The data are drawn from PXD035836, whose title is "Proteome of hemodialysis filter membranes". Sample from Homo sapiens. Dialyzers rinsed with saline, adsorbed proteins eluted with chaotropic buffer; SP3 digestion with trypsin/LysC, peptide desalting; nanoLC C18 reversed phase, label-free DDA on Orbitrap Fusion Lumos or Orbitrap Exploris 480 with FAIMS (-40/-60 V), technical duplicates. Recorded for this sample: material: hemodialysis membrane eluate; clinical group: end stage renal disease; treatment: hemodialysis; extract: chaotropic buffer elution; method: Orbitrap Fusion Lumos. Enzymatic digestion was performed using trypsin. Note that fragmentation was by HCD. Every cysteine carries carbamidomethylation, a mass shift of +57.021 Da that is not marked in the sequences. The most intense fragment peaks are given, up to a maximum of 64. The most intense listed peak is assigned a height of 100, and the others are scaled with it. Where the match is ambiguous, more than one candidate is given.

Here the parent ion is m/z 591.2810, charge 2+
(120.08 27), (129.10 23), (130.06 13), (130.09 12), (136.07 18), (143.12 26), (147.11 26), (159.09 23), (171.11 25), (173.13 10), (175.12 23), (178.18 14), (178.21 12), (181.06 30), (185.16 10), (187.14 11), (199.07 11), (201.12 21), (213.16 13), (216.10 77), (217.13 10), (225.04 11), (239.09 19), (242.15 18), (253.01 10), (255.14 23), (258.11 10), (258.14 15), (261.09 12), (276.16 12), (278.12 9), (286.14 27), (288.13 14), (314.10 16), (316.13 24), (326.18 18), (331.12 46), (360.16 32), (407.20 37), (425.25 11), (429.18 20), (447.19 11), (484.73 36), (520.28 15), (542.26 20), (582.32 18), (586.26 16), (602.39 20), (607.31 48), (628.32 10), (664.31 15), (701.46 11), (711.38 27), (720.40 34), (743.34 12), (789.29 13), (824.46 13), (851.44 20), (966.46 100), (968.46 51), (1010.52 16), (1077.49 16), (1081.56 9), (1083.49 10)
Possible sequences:
1. SQDMLSIMEK	99%
Calculated monoisotopic mass: 1180.5468 Da | Precursor error: +0.6 ppm | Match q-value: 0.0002 | Precursor neutral mass: 1180.547 Da | Cleavage: one end was not made by the enzyme | Order not shown by the fragments: S1-Q2
Peak assignments: 147.11 -> y1, 276.16 -> y2, 407.20 -> y3, 520.28 -> y4, 607.31 -> y5, 720.40 -> y6, 851.44 -> y7, 966.46 -> y8, 216.10 -> b2, 331.12 -> b3, 129.10 -> y1-H2O, 130.09 -> y1-NH3, 258.14 -> y2-H2O, 1077.49 -> y9-NH3, 199.07 -> b2-NH3, 314.10 -> b3-NH3, 360.16 -> internal-DML, 447.19 -> internal-DMLS